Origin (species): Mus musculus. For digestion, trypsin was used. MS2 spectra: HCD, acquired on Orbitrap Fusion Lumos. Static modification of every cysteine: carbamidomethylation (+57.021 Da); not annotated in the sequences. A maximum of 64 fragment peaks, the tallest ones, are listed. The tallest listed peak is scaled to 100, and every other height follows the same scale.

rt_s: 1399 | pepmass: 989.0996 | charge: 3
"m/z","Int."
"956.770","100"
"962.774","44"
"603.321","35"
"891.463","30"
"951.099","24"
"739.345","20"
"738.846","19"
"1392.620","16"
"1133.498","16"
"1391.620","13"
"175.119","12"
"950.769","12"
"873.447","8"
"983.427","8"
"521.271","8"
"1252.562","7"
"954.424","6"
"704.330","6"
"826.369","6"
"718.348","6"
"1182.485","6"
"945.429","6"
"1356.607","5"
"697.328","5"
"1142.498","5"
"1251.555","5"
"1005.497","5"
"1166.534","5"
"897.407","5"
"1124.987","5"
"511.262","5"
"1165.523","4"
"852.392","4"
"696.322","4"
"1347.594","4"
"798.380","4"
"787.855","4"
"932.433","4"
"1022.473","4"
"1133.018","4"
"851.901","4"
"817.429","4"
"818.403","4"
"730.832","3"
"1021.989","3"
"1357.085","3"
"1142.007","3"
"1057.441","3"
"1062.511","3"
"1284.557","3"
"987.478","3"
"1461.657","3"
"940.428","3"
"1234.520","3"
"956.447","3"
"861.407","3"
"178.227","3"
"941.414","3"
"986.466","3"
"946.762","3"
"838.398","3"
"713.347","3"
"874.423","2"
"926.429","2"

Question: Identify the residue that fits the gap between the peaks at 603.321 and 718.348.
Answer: They sit 115.027 apart, and that matches aspartate (D) (residue mass 115.027).

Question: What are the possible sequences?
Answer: RGPAEGEEAGPAERS(+79.97)PECSTVDGGSQVR
Confidence in the match: very high, 99%

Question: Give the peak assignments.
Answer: 175.119 y1 +R, 603.321 y6, 718.348 y7 +D, 1005.497 y10 +STV, 1165.523 y11 +C, 1391.620 y13 +PE, 696.322 y13²⁺, 511.262 b5, 697.328 b7 +GE, 826.369 b8 +E, 897.407 b9 +A, 954.424 b10 +G, 1251.555 b13 +PAE, 704.330 b14²⁺ +R, 987.478 y10-H2O, 730.832 y14-H3PO4²⁺, 738.846 b15-H3PO4²⁺, 851.901 b17-H3PO4²⁺, 926.429 a10, 956.447 p-H3PO4³⁺, 983.427 p-NH3³⁺, 739.345 b15-H3PO4²⁺+i, 1166.534 y11+i, 1252.562 b13+i, 1392.620 y13+i

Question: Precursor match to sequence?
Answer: Theoretical m/z 989.0962; mass error +3.4 ppm.

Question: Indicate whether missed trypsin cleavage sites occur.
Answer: Missed after R1 and R14; count 2.

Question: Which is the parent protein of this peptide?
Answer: Protein phosphatase 1 regulatory subunit 12C (Ppp1r12c, Q3UMT1), residues 633 to 660.